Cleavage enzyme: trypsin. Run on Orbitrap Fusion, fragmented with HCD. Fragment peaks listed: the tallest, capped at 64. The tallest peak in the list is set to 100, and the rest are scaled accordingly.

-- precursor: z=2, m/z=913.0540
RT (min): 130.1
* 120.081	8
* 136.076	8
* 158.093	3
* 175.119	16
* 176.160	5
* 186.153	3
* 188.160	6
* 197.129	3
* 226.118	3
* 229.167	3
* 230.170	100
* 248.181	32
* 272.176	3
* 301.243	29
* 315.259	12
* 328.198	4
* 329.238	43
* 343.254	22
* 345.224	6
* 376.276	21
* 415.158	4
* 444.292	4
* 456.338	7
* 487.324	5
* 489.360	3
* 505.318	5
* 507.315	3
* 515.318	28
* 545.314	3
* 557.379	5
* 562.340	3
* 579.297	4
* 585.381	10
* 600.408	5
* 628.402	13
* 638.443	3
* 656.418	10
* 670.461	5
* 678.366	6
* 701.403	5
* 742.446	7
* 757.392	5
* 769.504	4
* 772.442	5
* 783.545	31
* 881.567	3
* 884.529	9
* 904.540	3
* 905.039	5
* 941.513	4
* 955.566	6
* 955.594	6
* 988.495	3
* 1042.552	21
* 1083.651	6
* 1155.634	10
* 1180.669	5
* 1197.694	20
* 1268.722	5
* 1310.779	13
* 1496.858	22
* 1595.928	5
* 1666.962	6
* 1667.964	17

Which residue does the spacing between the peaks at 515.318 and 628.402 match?
The peaks are 113.084 apart, matching leucine or isoleucine (L/I) with residue mass 113.084.

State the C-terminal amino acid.
Arginine, R.

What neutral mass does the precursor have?
The m/z less the proton mass (1.00728), all multiplied by 2, is 1824.093 Da.

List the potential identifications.
[TMT6plex]-VWINQGDIILVGLR
Match probability: 0.90

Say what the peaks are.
[(175.119, "y1"), (345.224, "y3"), (444.292, "y4"), (557.379, "y5"), (670.461, "y6"), (783.545, "y7"), (955.594, "y9"), (1083.651, "y10"), (1197.694, "y11"), (1310.779, "y12"), (1496.858, "y13"), (329.238, "b1"), (515.318, "b2"), (628.402, "b3"), (742.446, "b4"), (1042.552, "b7"), (1155.634, "b8"), (1268.722, "b9"), (158.093, "y1-17"), (328.198, "y3-17"), (1180.669, "y11-17"), (301.243, "a1"), (487.324, "a2"), (600.408, "a3"), (904.540, "parent-17^2+"), (415.158, "internal NQGD"), (230.170, "tag ion"), (905.039, "parent-17^2+ 13C")]

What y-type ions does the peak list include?
y1, y3, y4, y5, y6, y7, y9, y10, y11, y12 and y13.

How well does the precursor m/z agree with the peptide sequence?
Theoretical m/z = 913.0485, thus error = +6.0 ppm.

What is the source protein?
Eukaryotic translation initiation factor 4C (eIF1A, Q9VEA1), residues 69 to 82.